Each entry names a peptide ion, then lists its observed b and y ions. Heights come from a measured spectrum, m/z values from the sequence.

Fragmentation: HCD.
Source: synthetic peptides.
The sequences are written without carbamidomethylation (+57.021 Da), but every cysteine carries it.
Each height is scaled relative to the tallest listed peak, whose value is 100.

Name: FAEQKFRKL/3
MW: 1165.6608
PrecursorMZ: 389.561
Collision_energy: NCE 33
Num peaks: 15
132.102 5 y1
219.113 16 b2
260.197 12 y2
282.187 1 y4++
346.234 9 y5++
348.155 2 b3
410.264 17 y6++
416.298 30 y3
474.785 16 y7++
510.303 86 y8++
563.366 100 y4
604.309 3 b5
691.461 73 y5
819.520 39 y6
948.562 3 y7

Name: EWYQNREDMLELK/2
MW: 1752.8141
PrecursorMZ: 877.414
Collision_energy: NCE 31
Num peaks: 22
147.113 54 y1
260.197 83 y2
316.129 20 b2
389.239 14 y3
479.193 5 b3
502.324 9 y4
561.236 14 b8++
626.756 11 b9++
633.364 23 y5
683.298 13 b10++
719.853 9 y11++
747.820 11 b11++
812.893 23 y12++
1006.438 4 b7
1121.465 57 b8
1147.578 8 y9
1252.505 33 b9
1275.636 7 y10
1365.589 34 b10
1438.699 9 y11
1494.632 100 b11
1607.716 30 b12

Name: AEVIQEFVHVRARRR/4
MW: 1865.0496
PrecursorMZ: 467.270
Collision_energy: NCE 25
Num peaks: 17
175.119 1 y1
201.087 22 b2
300.155 6 b3
317.534 1 y7+++
350.557 1 y8+++
399.579 2 y9+++
413.239 1 b4
442.594 5 y10+++
475.797 1 y7++
485.280 28 y11+++
522.974 52 y12+++
525.331 1 y8++
555.997 100 y13+++
599.011 13 y14+++
663.387 1 y10++
670.341 1 b6
727.416 1 y11++